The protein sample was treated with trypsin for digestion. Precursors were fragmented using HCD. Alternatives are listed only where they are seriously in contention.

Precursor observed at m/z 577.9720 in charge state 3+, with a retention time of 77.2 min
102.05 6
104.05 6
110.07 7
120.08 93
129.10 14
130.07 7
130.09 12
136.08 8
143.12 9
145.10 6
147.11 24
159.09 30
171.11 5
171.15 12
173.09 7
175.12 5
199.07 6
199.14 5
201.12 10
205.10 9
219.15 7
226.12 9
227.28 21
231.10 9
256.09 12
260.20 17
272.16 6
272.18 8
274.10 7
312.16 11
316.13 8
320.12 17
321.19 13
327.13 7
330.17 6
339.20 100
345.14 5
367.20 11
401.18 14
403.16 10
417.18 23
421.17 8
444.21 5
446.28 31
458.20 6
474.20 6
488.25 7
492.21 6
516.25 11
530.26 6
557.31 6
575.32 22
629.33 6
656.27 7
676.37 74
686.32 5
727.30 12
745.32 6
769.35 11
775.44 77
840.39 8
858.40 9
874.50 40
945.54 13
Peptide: ID(-18.01)GVFGDTAVVTEWLK, leaning or IDGVFGD(-18.01)TAVVTEWLK, doubtful or IDGVFGDT(-18.01)AVVTEWLK, doubtful
Neutral mass: 1730.894 Da
Interpreted peaks, taking the likeliest candidate:
102.05 6 Imm-E
104.05 6 unknown
110.07 7 unknown
120.08 93 Imm-F
129.10 14 y1-18
130.07 7 unknown
130.09 12 y1-17
136.08 8 unknown
143.12 9 internal AV-28
145.10 6 internal TA-28
147.11 24 y1
159.09 30 Imm-W
171.11 5 internal AV
171.15 12 internal VV-28
173.09 7 internal TA
175.12 5 unknown
199.07 6 unknown
199.14 5 internal VV
201.12 10 internal VT
205.10 9 internal FG
219.15 7 unknown
226.12 9 unknown
227.28 21 unknown
231.10 9 internal TE
256.09 12 internal GDT-18
260.20 17 y2
272.16 6 internal TAV
272.18 8 unknown
274.10 7 internal GDT
312.16 11 internal VTE-18
316.13 8 internal EW
320.12 17 internal FGD
321.19 13 unknown
327.13 7 unknown
330.17 6 internal VTE
339.20 100 a4
345.14 5 internal GDTA
367.20 11 b4
401.18 14 internal D(-18.01)GVF
403.16 10 unknown
417.18 23 internal TEW
421.17 8 internal FGDT
444.21 5 unknown
446.28 31 y3
458.20 6 unknown
474.20 6 unknown
488.25 7 unknown
492.21 6 unknown
516.25 11 internal VTEW
530.26 6 internal TEWL
557.31 6 y4-18
575.32 22 y4
629.33 6 unknown
656.27 7 unknown
676.37 74 y5
686.32 5 b7
727.30 12 unknown
745.32 6 unknown
769.35 11 b8-18
775.44 77 y6
840.39 8 b9-18
858.40 9 b9
874.50 40 y7
945.54 13 y8